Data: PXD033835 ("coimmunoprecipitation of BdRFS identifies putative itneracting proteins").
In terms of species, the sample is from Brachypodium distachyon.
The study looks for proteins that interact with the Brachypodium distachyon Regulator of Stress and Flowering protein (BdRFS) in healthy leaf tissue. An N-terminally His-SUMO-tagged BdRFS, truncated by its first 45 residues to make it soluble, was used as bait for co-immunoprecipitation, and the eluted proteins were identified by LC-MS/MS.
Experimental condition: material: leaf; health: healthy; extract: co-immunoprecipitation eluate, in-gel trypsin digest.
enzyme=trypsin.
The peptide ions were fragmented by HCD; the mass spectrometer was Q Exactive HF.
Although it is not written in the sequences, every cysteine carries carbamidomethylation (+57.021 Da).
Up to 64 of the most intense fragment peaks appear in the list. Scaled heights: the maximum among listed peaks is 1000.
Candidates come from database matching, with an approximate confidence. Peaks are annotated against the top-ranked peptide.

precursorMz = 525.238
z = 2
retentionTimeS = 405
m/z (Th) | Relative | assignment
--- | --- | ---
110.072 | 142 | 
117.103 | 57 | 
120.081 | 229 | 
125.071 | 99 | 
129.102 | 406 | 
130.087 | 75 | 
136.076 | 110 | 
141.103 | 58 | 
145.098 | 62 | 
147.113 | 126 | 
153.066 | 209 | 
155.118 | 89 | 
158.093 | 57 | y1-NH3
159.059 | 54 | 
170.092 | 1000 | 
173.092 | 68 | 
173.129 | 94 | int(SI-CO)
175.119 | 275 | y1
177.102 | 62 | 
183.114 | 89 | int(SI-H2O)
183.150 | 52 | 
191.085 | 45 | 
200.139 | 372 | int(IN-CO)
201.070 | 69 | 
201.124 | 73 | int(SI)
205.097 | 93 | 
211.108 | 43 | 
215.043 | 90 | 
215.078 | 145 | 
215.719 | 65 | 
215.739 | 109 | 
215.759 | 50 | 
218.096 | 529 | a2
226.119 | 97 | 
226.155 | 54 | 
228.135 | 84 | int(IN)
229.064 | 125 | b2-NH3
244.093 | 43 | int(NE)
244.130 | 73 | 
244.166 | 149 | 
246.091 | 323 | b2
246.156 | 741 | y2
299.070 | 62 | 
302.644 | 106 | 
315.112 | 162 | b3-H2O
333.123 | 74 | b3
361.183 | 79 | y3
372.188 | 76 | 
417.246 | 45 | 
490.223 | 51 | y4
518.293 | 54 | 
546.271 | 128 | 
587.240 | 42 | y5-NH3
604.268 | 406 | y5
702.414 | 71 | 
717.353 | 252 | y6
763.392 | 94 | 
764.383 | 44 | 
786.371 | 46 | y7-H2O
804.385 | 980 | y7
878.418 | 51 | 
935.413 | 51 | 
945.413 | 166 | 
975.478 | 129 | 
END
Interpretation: NMSINEDAR, probability 99%
Mods: none; Calculated monoisotopic mass: 1048.4608 Da; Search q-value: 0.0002; From protein: Thylakoid lumenal 17.4 kDa protein, chloroplastic (LOC100841350, A0A0Q3FCC2); Neutral mass: 1048.461 Da; Residues the ladder does not order: N1-M2